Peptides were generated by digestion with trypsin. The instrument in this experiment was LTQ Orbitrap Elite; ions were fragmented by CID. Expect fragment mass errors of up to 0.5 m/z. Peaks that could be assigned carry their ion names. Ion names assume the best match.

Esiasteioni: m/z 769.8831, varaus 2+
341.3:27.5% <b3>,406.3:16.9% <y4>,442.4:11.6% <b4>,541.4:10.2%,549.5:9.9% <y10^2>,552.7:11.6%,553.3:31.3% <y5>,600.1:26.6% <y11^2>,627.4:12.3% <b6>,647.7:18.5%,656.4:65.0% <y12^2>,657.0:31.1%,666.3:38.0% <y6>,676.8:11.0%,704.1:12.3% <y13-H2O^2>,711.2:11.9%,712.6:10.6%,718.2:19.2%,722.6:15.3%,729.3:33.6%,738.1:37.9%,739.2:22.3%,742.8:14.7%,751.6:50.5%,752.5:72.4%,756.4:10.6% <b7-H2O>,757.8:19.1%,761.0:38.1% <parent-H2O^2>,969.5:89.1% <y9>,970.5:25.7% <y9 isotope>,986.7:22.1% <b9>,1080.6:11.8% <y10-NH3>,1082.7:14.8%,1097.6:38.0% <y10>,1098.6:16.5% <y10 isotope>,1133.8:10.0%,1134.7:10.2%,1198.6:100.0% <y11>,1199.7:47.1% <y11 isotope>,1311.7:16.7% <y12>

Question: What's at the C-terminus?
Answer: Lysine, written K.

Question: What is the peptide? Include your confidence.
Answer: NLLTQGM(ox)VLM(ox)DGSK, probability 0.99

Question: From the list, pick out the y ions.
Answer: y4, y5, y6, y9, y10, y11 and y12.

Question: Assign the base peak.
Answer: m/z 1198.6, ion y11, the last 11 residues (TQGMVLMDGSK), charge 1+.

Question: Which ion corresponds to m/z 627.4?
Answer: Ion b6 is the peak at m/z 627.4: the first 6 residues (NLLTQG), charge 1+.

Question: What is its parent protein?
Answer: Leucine--tRNA ligase (leuS, Q182K8), residues 553 to 566.